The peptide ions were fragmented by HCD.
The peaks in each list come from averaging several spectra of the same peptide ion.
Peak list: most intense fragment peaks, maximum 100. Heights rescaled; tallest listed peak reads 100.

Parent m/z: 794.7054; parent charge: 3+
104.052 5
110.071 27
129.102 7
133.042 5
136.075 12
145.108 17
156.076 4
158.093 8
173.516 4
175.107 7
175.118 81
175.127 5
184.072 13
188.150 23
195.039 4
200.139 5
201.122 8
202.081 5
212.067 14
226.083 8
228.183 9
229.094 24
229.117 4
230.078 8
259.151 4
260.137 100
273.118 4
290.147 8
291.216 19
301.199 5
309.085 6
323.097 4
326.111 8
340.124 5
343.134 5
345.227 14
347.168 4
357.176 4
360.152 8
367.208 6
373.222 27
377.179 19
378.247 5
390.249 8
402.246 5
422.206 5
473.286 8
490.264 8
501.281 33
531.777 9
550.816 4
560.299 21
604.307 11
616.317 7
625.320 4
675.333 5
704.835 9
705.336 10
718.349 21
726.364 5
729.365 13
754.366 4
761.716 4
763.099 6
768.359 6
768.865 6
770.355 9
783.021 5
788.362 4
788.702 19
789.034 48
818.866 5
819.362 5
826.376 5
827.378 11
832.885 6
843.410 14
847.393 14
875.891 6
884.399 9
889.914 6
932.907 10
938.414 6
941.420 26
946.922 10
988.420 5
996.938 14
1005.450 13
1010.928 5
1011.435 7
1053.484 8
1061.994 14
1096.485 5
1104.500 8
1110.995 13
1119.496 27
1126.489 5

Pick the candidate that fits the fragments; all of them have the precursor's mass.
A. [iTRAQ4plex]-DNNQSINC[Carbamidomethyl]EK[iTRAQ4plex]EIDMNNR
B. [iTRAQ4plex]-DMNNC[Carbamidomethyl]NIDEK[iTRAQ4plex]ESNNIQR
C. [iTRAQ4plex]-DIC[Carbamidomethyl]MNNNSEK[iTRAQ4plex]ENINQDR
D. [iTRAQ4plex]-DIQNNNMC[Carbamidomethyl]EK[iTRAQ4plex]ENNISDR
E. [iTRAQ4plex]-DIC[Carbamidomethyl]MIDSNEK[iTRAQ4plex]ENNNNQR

The peptide is [iTRAQ4plex]-DIQNNNMC[Carbamidomethyl]EK[iTRAQ4plex]ENNISDR (D). Compare the matched b and y ions: 4 for A, 5 for B, 7 for C, 25 for D and 6 for E.

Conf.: near certain
Ions assigned:
  104.052 immonium M
  133.042 immonium C(cam)
  145.108 whole tag
  158.093 y1-NH3
  175.118 y1
  201.122 internal IS
  229.094 internal NN
  260.137 b1
  273.118 y2-NH3
  290.147 y2
  343.134 internal NNN
  345.227 a2
  360.152 y3-NH3
  373.222 b2
  377.179 y3
  402.246 internal EK[iTRAQ4plex]
  473.286 a3
  490.264 y4
  501.281 b3
  560.299 y8^2
  604.307 y5
  704.835 y10^2
  705.336 y10^2 13C
  718.349 y6
  729.365 b5
  768.359 b10^2
  768.865 b10^2 13C
  770.355 y11^2
  788.702 p-H2O^3
  789.034 p-NH3^3
  818.866 y12-NH3^2
  819.362 y12-NH3^2 13C
  826.376 b6-NH3
  827.378 y12^2
  832.885 b11^2
  843.410 b6
  847.393 y7
  875.891 y13-NH3^2
  884.399 y13^2
  889.914 b12^2
  932.907 y14-NH3^2
  938.414 b13-NH3^2
  941.420 y14^2
  946.922 b13^2
  996.938 y15-NH3^2
  1005.450 y15^2
  1053.484 y16-NH3^2
  1061.994 y16^2
  1104.500 b16^2